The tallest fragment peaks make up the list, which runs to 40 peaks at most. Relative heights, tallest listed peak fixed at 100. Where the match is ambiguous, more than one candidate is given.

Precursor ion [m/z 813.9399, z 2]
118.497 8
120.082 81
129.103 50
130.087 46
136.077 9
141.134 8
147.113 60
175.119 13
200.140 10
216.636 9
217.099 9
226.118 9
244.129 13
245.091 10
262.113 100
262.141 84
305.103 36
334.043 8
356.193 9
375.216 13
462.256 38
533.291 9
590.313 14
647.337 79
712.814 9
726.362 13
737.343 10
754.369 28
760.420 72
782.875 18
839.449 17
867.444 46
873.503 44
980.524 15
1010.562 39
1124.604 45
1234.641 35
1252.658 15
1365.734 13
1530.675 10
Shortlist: {"FNLQNHLLGGASIDK": "99%"}
Elemental formula: C72H115N21O22; Mass error: +7.8 ppm; Intensity explained: 85%; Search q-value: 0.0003; From protein: 3-isopropylmalate dehydrogenase (LEU1, Q6TWC4); Protein positions: 39-53
Explained peaks: b2 = 262.113, y2 = 262.141, immonium F = 120.082, y7 = 647.337, y8 = 760.420, y1 = 147.113, y1-H2O = 129.103, y1-NH3 = 130.087, b7 = 867.444, y11 = 1124.604, y9 = 873.503, y10 = 1010.562, y4 = 462.256, b12-H2O = 1234.641, b6 = 754.369, a7 = 839.449, b12 = 1252.658, b8 = 980.524, y6 = 590.313, y2-H2O = 244.129, b13 = 1365.734, y3 = 375.216, b2-NH3 = 245.091, b6-NH3 = 737.343, y5 = 533.291, int. NLQ = 356.193

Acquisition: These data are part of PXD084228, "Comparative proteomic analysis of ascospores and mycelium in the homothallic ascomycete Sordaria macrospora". The sample was taken from Sordaria macrospora. Proteins were proteolysed with trypsin. MS/MS on Q Exactive HF, fragmentation by HCD.